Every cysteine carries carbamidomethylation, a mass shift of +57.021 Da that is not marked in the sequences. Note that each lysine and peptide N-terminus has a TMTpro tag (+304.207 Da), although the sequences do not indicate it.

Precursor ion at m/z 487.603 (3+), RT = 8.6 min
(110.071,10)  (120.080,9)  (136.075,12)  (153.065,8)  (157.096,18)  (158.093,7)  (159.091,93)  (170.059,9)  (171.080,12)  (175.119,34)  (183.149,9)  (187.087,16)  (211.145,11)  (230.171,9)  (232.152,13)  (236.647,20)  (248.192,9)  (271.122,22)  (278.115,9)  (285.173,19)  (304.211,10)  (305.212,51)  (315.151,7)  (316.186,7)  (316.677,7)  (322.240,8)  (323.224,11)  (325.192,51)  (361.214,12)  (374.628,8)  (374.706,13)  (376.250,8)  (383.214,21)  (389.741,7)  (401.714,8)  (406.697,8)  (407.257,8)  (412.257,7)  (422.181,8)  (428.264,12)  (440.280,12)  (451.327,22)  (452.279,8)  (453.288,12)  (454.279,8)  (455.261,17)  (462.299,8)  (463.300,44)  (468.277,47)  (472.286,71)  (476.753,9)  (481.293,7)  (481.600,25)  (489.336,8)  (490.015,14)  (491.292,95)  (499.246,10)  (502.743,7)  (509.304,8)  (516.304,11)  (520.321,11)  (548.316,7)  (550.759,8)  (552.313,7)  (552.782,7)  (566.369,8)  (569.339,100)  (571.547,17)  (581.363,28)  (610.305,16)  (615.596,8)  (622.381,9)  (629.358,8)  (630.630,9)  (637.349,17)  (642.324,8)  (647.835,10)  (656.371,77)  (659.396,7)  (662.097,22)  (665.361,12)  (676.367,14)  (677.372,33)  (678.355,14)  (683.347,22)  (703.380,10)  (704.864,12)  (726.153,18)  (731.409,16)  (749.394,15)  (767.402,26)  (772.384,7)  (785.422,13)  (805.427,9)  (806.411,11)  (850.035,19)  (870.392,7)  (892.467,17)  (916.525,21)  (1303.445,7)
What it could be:
- WWQSPPLSR [high, 99%]
Mods: only the fixed ones; Theoretical neutral mass: 1459.7897 Da; Cleavages seen: 6 of 8; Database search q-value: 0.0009; Species: Homo sapiens; Measured neutral mass: 1459.787 Da; Residues the ladder does not order: P6-S8
Identified fragments:
158.093 y1-NH3
159.091 imm. W
175.119 y1
183.149 internal-PL-CO
211.145 internal-PL
236.647 y4++
285.173 y5++
305.212 cleaved tag
454.279 y4-H2O
455.261 y4-NH3
463.300 a1
472.286 y4
476.753 y8-H2O++
481.600 prec-H2O+++
491.292 b1
552.313 y5-NH3
569.339 y5
656.371 y6
677.372 b2
767.402 y7-NH3
805.427 b3
892.467 b4

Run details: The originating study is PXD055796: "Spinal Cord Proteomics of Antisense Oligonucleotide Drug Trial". Source species: Homo sapiens. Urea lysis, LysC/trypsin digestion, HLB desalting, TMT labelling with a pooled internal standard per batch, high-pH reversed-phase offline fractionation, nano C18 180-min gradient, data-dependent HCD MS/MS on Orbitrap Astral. Conditions of this sample: run type: fraction series; material: spinal cord tissue; extract: high-pH reversed-phase peptide fraction; fraction: 23. Protease: trypsin. The mass spectrometer used was Orbitrap Astral, with HCD as the fragmentation method.